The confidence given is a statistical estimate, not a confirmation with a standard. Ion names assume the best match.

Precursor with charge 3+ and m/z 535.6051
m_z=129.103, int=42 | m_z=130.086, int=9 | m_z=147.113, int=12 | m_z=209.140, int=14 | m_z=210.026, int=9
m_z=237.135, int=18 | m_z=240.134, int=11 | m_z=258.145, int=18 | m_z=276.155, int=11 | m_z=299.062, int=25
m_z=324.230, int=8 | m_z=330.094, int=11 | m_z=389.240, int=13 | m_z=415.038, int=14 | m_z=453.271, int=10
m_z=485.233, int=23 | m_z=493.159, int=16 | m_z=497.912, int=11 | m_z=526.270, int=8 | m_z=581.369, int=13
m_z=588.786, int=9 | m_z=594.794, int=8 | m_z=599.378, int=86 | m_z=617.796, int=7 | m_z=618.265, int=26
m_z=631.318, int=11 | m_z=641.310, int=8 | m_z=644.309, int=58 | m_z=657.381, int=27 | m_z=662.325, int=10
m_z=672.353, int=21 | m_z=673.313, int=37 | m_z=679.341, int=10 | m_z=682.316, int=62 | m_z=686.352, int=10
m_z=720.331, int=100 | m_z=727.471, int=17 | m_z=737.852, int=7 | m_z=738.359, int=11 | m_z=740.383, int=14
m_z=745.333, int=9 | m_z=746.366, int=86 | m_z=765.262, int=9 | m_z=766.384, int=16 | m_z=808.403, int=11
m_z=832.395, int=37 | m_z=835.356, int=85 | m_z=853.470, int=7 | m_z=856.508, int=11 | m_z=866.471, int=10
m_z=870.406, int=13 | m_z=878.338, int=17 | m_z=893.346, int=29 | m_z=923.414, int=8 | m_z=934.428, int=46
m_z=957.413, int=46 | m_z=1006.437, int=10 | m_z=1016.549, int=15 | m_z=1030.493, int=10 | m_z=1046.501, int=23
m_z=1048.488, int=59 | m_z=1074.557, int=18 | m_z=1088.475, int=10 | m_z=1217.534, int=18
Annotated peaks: y1 +K at 147.11, y2 +E at 276.16, y3 +L at 389.24, y5 +PL at 599.38, y6 +K at 727.47, y7 +E at 856.51, y8 +C[Carbamidomethyl] at 1016.55, y9(2+) +C[Carbamidomethyl] at 588.79, y11(2+) +K[Carboxymethyl]E at 746.37, y11(3+) at 497.91, b6 at 878.34, b7 +K at 1006.44, y1-H2O at 129.10, y1-NH3 at 130.09, y2-H2O at 258.15, y5-H2O at 581.37, y10-H2O(2+) at 644.31, y11-NH3(2+) at 737.85, internal PLL at 324.23, internal PLLE at 453.27, y11-NH3(2+) M+1 at 738.36
Matches:
#1 LK[Carboxymethyl]EC[Carbamidomethyl]C[Carbamidomethyl]EKPLLEK (prob. 0.40)

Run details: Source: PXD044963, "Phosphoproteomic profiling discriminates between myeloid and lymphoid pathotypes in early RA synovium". This one is from Homo sapiens. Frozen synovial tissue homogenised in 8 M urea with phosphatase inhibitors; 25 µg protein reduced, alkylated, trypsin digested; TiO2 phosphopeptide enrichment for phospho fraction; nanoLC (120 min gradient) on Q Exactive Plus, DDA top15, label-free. Recorded for this sample: material: synovial tissue biopsy; clinical group: rheumatoid arthritis, myeloid pathotype; treatment: none (treatment-naive); extract: total proteome. Proteolysis: trypsin.